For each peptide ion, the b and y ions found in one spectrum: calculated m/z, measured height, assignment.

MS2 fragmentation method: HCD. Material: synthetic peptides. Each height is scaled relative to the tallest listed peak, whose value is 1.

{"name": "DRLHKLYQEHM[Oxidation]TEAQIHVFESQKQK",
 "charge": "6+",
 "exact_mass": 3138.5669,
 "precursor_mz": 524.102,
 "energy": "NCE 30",
 "peak_mz": [147.113,261.643,266.166,275.171,309.682,325.690,377.537,382.232,385.219,403.266,440.898,447.738,463.764,489.910,497.272,522.278,524.611,527.793,558.293,565.801,566.607,590.286,592.315,607.305,618.357,622.343,632.972,660.844,721.891,738.692,747.400,786.412,849.407,894.468,948.955],
 "rel": [0.14,0.03,0.02,0.04,0.10,0.32,0.04,0.15,0.03,0.07,0.08,0.06,0.02,0.07,0.12,0.23,1.00,0.02,0.06,0.13,0.06,0.09,0.09,0.06,0.05,0.07,0.04,0.10,0.10,0.03,0.03,0.03,0.03,0.06,0.04],
 "assignment": ["y1","b4++","y4++","y2","y5++","b5++","y9+++","b6++","b3","y3","b10+++","y7++","b7++","b11+++","y8++","b4","y13+++","b8++","y14+++","y9++","b13+++","b14+++","b9++","y15+++","y5","y10++","b15+++","b10++","y12++","y18+++","y6","y13++","b13++","y7","b15++"]}

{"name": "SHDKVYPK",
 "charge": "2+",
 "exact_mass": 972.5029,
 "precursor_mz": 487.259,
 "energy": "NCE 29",
 "peak_mz": [147.113,225.098,244.166,340.125,407.229,414.206,443.743,468.220,567.289,634.392,730.352,749.419],
 "rel": [0.20,0.87,1.00,0.22,0.28,0.09,0.54,0.15,0.34,0.24,0.63,0.84],
 "assignment": ["y1","b2","y2","b3","y3","b7++","y7++","b4","b5","y5","b6","y6"]}

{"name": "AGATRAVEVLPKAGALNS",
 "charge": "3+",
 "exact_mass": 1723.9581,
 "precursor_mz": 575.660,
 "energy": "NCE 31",
 "peak_mz": [106.050,129.066,200.103,220.093,264.648,301.151,314.182,333.177,378.704,379.214,404.214,428.238,435.756,457.252,461.235,484.780,485.290,528.289,532.273,533.306,597.354,627.357,632.872,660.367,661.383,696.902,753.444,756.400,757.420,763.438,798.957,810.465,827.468,855.468,870.504,968.552,969.573,1065.605,1193.700],
 "rel": [0.30,0.07,0.07,0.30,0.01,0.01,0.07,0.02,0.35,0.26,0.01,0.22,0.03,0.05,0.02,0.03,0.02,0.06,0.04,0.01,0.01,0.15,0.03,0.03,0.04,0.06,0.04,0.81,0.98,0.02,0.02,0.12,0.10,1.00,0.05,0.82,0.38,0.01,0.01],
 "assignment": ["y1","b2","b3","y2","b6++","b4","b7++","y3","b8++","y8++","y4","b9++","y9++","b5","y5","b10++","y10++","b6","y6","b11++","b12++","b7","b13++","y7","b14++","b15++","b16++","b8","y8","y15++","y16++","b17++","y17++","b9","y9","b10","y10","b11","b12"]}